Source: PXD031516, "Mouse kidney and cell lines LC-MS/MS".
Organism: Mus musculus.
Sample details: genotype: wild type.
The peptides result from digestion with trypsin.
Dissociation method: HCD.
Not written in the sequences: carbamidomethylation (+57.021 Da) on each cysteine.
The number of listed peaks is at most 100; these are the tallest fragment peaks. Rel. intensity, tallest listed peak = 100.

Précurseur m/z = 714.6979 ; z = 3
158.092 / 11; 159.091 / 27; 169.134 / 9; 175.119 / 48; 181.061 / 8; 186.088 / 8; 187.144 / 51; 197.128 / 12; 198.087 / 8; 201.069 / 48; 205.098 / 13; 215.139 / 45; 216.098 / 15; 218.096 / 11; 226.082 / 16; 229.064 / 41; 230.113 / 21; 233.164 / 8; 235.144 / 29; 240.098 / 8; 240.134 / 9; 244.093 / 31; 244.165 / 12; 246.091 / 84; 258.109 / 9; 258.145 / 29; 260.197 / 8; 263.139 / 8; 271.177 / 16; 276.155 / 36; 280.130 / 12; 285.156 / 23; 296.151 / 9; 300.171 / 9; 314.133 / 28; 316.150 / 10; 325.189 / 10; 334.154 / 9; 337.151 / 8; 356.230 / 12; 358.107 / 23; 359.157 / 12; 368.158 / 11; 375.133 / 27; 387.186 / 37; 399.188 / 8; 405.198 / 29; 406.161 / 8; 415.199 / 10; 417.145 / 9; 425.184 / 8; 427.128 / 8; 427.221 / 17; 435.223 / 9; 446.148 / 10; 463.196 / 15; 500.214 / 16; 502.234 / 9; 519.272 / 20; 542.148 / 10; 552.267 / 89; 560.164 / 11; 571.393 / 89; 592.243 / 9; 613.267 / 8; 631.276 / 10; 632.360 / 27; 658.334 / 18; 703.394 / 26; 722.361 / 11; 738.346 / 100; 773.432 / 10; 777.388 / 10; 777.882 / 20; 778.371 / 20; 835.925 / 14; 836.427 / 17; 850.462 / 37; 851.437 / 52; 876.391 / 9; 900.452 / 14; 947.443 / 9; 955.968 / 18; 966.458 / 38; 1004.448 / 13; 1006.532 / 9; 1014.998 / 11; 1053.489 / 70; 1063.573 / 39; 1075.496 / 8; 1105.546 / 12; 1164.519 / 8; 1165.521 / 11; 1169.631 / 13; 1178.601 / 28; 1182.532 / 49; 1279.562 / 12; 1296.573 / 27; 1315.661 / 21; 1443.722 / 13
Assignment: ITQEVQGAHDGGVFALCALR 99%
Theoretical neutral mass: 2141.0688 Da | Intensity explained: 27% | Cleavages seen: 13 of 19 | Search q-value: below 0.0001 | Protein: Echinoderm microtubule-associated protein-like 2 (Eml2, Q7TNG5) | Protein positions: 285-304 | Species: Mus musculus
Marked peaks:
158.092  y_1-NH3
175.119  y_1
187.144  a_2
197.128  b_2-H2O
215.139  b_2
271.177  y_2-NH3
285.156  int VQG
325.189  b_3-H2O
359.157  int TQE
519.272  y_4
632.360  y_5
658.334  y_12++
703.394  y_6
722.361  y_14++
777.388  y_15-H2O++
777.882  y_15-NH3++
835.925  y_16++
836.427  y_16++ 13C
850.462  y_7
900.452  y_17++
955.968  y_18-NH3++
1014.998  y_19++
1063.573  y_10
1178.601  y_11
1315.661  y_12
1443.722  y_14